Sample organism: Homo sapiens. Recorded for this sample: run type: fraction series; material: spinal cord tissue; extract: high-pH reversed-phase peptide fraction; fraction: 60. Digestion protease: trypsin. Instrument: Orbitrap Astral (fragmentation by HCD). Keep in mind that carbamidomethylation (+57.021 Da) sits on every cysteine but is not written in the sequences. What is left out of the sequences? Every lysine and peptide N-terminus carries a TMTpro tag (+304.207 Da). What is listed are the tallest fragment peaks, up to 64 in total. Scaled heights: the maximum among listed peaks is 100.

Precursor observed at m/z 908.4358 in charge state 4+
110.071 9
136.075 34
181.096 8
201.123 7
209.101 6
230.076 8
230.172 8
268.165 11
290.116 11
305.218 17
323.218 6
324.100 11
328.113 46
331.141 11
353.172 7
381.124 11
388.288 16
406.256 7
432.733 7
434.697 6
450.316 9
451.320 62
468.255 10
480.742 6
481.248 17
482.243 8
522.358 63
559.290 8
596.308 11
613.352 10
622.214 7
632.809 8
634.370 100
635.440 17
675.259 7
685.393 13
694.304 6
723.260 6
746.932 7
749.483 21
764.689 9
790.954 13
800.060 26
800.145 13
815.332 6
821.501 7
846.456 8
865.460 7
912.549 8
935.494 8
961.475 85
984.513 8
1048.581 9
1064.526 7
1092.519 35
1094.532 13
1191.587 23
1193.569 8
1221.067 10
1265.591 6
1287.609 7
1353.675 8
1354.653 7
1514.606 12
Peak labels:
451.32,y1
522.36,y2
635.44,y3
749.48,y4
912.55,y5
406.26,b1
634.37,b3
846.46,b5
961.48,b6
1092.52,b7
1191.59,b8
1354.65,b9
1353.68,y9-17
1064.53,a7
230.08,int(DN)
324.10,int(YC)
328.11,int(DPD)
331.14,int(CGI)
381.12,int(YCG)
136.08,Imm-Y
Suggested sequence: TLDPDDMVYCGIYDNALDNDNYNLAK
Match probability: 90%
Competing matches: -
Elemental formula: C145[13C]14H242N34[15N]4O54S2
Theoretical neutral mass: 3629.7151 Da
Error: -0.3 ppm
Intensity explained: 58%
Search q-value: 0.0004
Species: Homo sapiens
Precursor neutral mass: 3629.714 Da
Order not fixed by the main ion series: L2-D3, P4-D5, C10-N21